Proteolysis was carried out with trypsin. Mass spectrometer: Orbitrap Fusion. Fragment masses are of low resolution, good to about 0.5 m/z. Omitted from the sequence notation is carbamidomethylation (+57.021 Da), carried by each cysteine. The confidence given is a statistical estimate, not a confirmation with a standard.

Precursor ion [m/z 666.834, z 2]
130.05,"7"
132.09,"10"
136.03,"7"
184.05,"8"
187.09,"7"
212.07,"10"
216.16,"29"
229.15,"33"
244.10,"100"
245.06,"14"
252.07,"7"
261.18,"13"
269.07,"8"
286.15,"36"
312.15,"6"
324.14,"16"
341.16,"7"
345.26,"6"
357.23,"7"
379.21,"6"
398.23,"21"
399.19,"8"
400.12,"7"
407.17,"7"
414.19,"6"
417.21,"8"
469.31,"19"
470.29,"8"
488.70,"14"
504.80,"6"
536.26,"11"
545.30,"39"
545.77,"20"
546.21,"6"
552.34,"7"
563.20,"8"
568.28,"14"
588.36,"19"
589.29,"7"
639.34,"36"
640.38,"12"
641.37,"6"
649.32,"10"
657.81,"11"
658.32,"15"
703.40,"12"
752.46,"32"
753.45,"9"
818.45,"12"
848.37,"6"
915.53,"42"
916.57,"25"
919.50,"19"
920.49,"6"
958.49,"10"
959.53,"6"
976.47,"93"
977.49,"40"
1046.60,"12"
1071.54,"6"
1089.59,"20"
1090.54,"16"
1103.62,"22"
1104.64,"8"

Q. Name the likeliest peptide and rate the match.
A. GWIGTDDSRPTK 0.98

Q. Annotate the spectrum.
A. 244.10 b2 | 976.47 y9 | 977.49 y9 isotope | 545.30 y10++ | 216.16 a2 | 1089.59 y10 | 588.36 y5 | 919.50 y8 | 1090.54 y10 isotope | 488.70 y9++ | 818.45 y7 | 703.40 y6 | 536.26 y10-H2O++ | 657.81 precursor-H2O++ | 958.49 y9-H2O | 357.23 b3 | 589.29 y5 isotope | 130.05 y1-NH3 | 1071.54 y10-H2O | 920.49 y8 isotope | 345.26 y3 | 414.19 b4

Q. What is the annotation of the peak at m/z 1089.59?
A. The ion at m/z 1089.59 is y10, corresponding to the last 10 residues (IGTDDSRPTK), charge 1+.

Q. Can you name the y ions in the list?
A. y3, y5, y6, y7, y8, y9 and y10.